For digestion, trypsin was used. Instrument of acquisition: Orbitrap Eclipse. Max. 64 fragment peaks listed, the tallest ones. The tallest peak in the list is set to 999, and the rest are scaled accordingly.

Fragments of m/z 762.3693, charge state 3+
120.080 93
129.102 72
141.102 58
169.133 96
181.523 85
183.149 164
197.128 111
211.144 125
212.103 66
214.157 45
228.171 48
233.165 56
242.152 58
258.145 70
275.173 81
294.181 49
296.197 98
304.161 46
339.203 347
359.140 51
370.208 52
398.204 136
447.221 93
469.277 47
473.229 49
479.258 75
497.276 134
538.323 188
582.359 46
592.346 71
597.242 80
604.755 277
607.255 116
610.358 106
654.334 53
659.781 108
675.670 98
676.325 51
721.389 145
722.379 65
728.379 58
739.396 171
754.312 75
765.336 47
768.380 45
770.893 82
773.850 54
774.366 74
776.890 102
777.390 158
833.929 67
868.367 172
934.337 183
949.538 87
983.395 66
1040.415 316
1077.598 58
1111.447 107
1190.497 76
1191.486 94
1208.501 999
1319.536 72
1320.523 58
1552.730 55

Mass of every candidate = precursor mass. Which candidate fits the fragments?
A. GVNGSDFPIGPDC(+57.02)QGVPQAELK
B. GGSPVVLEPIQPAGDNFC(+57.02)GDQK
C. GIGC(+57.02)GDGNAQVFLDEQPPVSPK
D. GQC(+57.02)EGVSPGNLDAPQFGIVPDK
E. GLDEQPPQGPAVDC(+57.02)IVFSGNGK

Result: B, GGSPVVLEPIQPAGDNFC(+57.02)GDQK. Matched b and y ion counts: 0 for A, 17 for B, 0 for C, 0 for D and 0 for E.

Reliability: 0.99
Fragment matches: immonium F at 120.080; y1-18 at 129.102; int(PV-28) at 169.133; int(PI-28) at 183.149; int(PV) at 197.128; int(PI) at 211.144; int(IQ-28) at 214.157; int(IQ) at 242.152; y2-17 at 258.145; y2 at 275.173; int(PVV) at 296.197; int(PIQ) at 339.203; a5 at 370.208; b5 at 398.204; y4 at 447.221; a6 at 469.277; b6-18 at 479.258; b6 at 497.276; int(PVVLE) at 538.323; a7 at 582.359; b7-18 at 592.346; y11^2 at 604.755; y5 at 607.255; b7 at 610.358; y12-18^2 at 659.781; b8-18 at 721.389; b8 at 739.396; y6 at 754.312; y14-17^2 at 765.336; y14^2 at 773.850; y7 at 868.367; b10 at 949.538; y8 at 983.395; y9 at 1040.415; b11 at 1077.598; y10 at 1111.447; y11-18 at 1190.497; y11-17 at 1191.486; y11 at 1208.501; y12-17 at 1319.536